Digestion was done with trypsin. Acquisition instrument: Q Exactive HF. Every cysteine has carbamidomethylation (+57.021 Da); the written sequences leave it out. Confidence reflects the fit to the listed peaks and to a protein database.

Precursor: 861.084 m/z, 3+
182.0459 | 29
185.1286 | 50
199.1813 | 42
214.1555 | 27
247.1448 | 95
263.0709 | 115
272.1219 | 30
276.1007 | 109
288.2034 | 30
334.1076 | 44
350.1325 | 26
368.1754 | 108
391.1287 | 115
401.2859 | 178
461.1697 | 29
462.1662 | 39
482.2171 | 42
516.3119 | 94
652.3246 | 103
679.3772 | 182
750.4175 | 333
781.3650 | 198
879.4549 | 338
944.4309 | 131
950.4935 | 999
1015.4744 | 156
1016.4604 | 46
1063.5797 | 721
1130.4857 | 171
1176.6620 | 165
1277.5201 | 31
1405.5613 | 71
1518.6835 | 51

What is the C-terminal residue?
Arginine (R)

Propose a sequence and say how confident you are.
MVHNGIEYADM[Oxidation]QLIAEAYDLIR
Reliability: very strong

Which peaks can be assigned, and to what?
185.1286 -> internal-IA, 263.0709 -> internal-DM[Oxidation], 272.1219 -> internal-AEA, 276.1007 -> internal-M[Oxidation]Q, 288.2034 -> y2, 334.1076 -> internal-ADM[Oxidation], 350.1325 -> internal-YAD, 368.1754 -> b3, 391.1287 -> internal-DM[Oxidation]Q, 401.2859 -> y3, 462.1662 -> internal-ADM[Oxidation]Q, 482.2171 -> b4, 516.3119 -> y4, 652.3246 -> b6, 679.3772 -> y5, 750.4175 -> y6, 781.3650 -> b7, 879.4549 -> y7, 944.4309 -> b8, 950.4935 -> y8, 1015.4744 -> b9, 1063.5797 -> y9, 1130.4857 -> b10, 1176.6620 -> y10, 1277.5201 -> b11, 1518.6835 -> b13

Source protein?
6-phosphogluconate dehydrogenase, decarboxylating (DC432_08970, A0A2T7WGL4, Microbacterium testaceum), residues 233 to 254; the same sequence is also encoded elsewhere (other genes: 4).

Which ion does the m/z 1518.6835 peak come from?
m/z 1518.6835 is assigned as b13, that is, the first 13 residues (MVHNGIEYADMQL), charge 1+.

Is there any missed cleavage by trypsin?
No missed cleavages.